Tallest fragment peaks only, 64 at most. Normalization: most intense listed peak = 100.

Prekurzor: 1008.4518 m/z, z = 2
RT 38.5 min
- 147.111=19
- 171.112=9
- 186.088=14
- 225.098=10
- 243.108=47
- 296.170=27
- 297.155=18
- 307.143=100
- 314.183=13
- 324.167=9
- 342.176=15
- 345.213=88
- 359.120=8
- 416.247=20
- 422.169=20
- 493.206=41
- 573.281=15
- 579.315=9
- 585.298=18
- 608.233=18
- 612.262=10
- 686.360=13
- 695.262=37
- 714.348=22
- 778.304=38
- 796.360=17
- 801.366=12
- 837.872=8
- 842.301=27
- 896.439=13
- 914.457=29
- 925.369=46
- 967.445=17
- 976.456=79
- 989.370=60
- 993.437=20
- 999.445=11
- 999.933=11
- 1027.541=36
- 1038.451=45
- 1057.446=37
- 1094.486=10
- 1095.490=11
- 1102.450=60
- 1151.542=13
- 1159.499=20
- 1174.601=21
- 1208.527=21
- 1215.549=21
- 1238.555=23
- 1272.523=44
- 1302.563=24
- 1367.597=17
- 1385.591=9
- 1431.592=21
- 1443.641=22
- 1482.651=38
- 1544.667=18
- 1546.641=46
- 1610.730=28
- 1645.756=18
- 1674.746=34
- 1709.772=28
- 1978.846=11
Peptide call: ANGVKDESILFM[Oxidation]SDADC[Carbamidomethyl]K
How sure: 0.99
Elemental formula: C83H134N22O32S2; Calculated mass: 2014.8976 Da; Mass error: -4.2 ppm; Cleavages seen: 16 of 17; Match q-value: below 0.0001; From protein: Thioredoxin peroxidase (SMACR_02880, A0A8S8ZX63); Species: Sordaria macrospora; Measured neutral mass: 2014.889 Da
Interpreted peaks:
- 147.111=19 [y1]
- 171.112=9 [?]
- 186.088=14 [b2]
- 225.098=10 [b3-H2O]
- 243.108=47 [b3]
- 296.170=27 [?]
- 297.155=18 [?]
- 307.143=100 [y2]
- 314.183=13 [a4]
- 324.167=9 [b4-H2O]
- 342.176=15 [b4]
- 345.213=88 [?]
- 359.120=8 [?]
- 416.247=20 [?]
- 422.169=20 [y3]
- 493.206=41 [y4]
- 573.281=15 [?]
- 579.315=9 [?]
- 585.298=18 [b6]
- 608.233=18 [y5]
- 612.262=10 [?]
- 686.360=13 [?]
- 695.262=37 [y6]
- 714.348=22 [b7]
- 778.304=38 [y7-CH4SO]
- 796.360=17 [?]
- 801.366=12 [b8]
- 837.872=8 [y14++]
- 842.301=27 [y7]
- 896.439=13 [b9-H2O]
- 914.457=29 [b9]
- 925.369=46 [y8-CH4SO]
- 967.445=17 [?]
- 976.456=79 [prec-CH4SO++]
- 989.370=60 [y8]
- 993.437=20 [?]
- 999.445=11 [prec-H2O++]
- 999.933=11 [prec-NH3++]
- 1027.541=36 [b10]
- 1038.451=45 [y9-CH4SO]
- 1057.446=37 [?]
- 1094.486=10 [?]
- 1095.490=11 [?]
- 1102.450=60 [y9]
- 1151.542=13 [y10-CH4SO]
- 1159.499=20 [?]
- 1174.601=21 [b11]
- 1208.527=21 [?]
- 1215.549=21 [y10]
- 1238.555=23 [?]
- 1272.523=44 [?]
- 1302.563=24 [y11]
- 1367.597=17 [?]
- 1385.591=9 [?]
- 1431.592=21 [y12]
- 1443.641=22 [?]
- 1482.651=38 [?]
- 1544.667=18 [?]
- 1546.641=46 [y13]
- 1610.730=28 [y14-CH4SO]
- 1645.756=18 [b16-CH4SO]
- 1674.746=34 [y14]
- 1709.772=28 [b16]
- 1978.846=11 [?]

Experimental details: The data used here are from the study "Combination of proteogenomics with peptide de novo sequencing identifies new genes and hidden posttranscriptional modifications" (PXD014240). The biological material was derived from Sordaria macrospora. Digestion was done with trypsin.